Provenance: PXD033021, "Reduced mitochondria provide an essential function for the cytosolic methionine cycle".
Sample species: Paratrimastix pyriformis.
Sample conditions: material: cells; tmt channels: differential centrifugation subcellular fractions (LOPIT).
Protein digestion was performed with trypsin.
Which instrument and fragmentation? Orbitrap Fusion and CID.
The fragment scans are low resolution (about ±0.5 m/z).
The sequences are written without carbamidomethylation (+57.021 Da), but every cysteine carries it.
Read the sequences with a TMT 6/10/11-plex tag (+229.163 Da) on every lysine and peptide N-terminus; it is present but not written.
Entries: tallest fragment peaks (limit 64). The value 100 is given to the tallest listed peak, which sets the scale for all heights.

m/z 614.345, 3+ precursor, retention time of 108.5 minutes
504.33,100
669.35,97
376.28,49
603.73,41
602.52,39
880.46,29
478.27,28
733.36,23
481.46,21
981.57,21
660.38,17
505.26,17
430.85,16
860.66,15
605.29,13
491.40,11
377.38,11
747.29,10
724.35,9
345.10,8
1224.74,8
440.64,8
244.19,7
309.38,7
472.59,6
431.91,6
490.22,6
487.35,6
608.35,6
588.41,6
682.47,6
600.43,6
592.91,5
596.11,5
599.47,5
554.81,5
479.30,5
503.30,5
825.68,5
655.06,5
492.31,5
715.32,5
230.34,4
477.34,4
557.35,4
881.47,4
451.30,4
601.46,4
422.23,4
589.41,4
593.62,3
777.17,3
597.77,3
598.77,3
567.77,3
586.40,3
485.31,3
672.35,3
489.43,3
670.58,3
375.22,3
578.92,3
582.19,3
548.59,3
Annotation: y2 (504.33); b10²⁺ (669.35); y1 (376.28); b9-H2O²⁺ (603.73); b6 (880.46); b2 (478.27); b5 or b11²⁺ (733.36); y6²⁺ (481.46); b7 (981.57); b10-H2O²⁺ (660.38); y2+i (505.26); y5²⁺ (430.85); y5 (860.66); y8²⁺ (605.29); b7²⁺ (491.40); y1+i (377.38); b9 (1224.74); y2-NH3 (487.35); y10²⁺ (682.47); y3-NH3 (600.43); y3-H2O (599.47); y7²⁺ (554.81); b2+i (479.30); b3-H2O (557.35); b6+i (881.47)
Suggested sequence: FTPGTFTN(+0.98)QIQK
Certainty: likely
Alternatives: FTPGTFTNQ(+0.98)IQK - unlikely
The fragments leave the site open.
Taxon: Paratrimastix pyriformis
Neutral mass: 1840.013 Da